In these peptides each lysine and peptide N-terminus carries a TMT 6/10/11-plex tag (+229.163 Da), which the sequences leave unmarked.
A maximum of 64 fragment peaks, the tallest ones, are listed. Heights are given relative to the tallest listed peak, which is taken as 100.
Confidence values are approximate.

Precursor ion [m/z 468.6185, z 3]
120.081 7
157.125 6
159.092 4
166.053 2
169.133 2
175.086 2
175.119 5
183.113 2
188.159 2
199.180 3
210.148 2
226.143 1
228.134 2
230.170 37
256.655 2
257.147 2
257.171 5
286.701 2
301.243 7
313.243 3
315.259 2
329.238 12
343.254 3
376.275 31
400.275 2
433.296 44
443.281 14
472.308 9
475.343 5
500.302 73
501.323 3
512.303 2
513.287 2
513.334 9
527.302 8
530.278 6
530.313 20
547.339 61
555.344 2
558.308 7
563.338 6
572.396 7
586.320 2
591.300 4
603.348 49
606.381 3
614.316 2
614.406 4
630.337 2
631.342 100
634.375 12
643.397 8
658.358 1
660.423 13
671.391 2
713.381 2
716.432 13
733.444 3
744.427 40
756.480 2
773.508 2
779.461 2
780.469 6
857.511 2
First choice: VNGMLLNGK
Conf.: 0.99
Other contenders: n/a
Modified residues: only the fixed ones
Precursor error: -2.5 ppm
Explained intensity: 78%
Bond coverage: 8 of 8
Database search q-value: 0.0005
Source protein: Polyadenylate-binding protein (pAbp, P21187)
Location: 150-158
Measured neutral mass: 1402.834 Da
Order taken from the database: none
Ions assigned: 228.134 (LN internal), 230.170 (whole tag), 301.243 (a1), 329.238 (b1), 376.275 (y1), 433.296 (y2), 443.281 (b2), 472.308 (a3), 500.302 (b3), 530.313 (y3-NH3), 547.339 (y3), 603.348 (a4), 614.316 (b4-NH3), 631.342 (b4), 643.397 (y4-NH3), 660.423 (y4), 716.432 (a5), 744.427 (b5), 756.480 (y5-NH3), 773.508 (y5), 857.511 (b6)

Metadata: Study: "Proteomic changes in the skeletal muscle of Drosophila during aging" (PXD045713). organism=Drosophila melanogaster. Recorded for this sample: run type: fraction series; strain: w1118; material: thorax (skeletal muscle), male; mixed conditions: age 1 week and 8 weeks; fraction: 10. Protease for the digest: trypsin. MS instrument: Orbitrap Fusion | fragmentation: HCD.